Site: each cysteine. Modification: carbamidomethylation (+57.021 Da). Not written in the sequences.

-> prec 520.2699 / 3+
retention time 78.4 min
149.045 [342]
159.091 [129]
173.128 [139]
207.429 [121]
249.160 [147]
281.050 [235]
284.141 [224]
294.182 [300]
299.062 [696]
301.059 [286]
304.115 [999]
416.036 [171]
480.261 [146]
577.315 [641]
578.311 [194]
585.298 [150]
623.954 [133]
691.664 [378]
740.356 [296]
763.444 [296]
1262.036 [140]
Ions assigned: 159.091 is imm. W, 294.182 is y2, 480.261 is y3, 577.315 is y4, 740.356 is b6
Call: KYAETFLEPWFK
Certainty: 0.90
PTMs: none
Chemical formula: C78H107N15O19
Share of listed intensity explained: 25%
Bonds covered: 4 of 11
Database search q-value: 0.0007
From protein: THUMP domain-containing protein 1 (THUMPD1, Q24K03)
Protein positions: 178-189
Organism: Bos taurus
Precursor neutral mass: 1557.788 Da
Residues whose order the peaks leave open: K1-F6, L7-E8, F11-K12

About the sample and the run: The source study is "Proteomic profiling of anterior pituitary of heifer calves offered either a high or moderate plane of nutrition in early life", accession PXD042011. The origin of the sample is Bos taurus. Conditions of this sample: material: anterior pituitary; time: 21 weeks of age. Peptides were produced with trypsin as the protease. Acquisition: HCD on Q Exactive HF.